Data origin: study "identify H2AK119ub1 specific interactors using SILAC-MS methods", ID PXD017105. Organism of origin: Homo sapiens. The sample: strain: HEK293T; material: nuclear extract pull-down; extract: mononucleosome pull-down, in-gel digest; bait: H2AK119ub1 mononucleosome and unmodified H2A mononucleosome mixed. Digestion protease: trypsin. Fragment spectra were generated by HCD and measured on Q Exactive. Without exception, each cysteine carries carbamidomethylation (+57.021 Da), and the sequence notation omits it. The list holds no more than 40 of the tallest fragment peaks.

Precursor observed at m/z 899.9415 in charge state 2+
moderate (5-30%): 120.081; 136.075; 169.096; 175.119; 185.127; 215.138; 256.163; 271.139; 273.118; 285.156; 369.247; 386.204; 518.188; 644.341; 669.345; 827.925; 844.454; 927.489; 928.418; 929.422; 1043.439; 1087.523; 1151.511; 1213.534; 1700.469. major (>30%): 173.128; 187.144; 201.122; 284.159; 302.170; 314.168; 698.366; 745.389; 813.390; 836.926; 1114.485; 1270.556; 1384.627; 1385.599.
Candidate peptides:
1. SLTINGVADDDALAEER[+10.0083], near certain
Elemental formula: C67[13C]6H121N17[15N]4O31
Calculated mass: 1797.8620 Da
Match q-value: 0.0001
Taxon: Homo sapiens
Peak identities: 173.128 (a2), 185.127 (y1), 187.144 (int(LT-CO)), 201.122 (b2), 215.138 (int(LT)), 256.163 (int(ALA)), 271.139 (int(NGV)), 284.159 (b3-H2O), 285.156 (int(ING)), 302.170 (b3), 314.168 (y2), 386.204 (int(TING)), 698.366 (y6), 813.390 (y7), 928.418 (y8), 1043.439 (y9), 1114.485 (y10), 1213.534 (y11), 1270.556 (y12), 1384.627 (y13)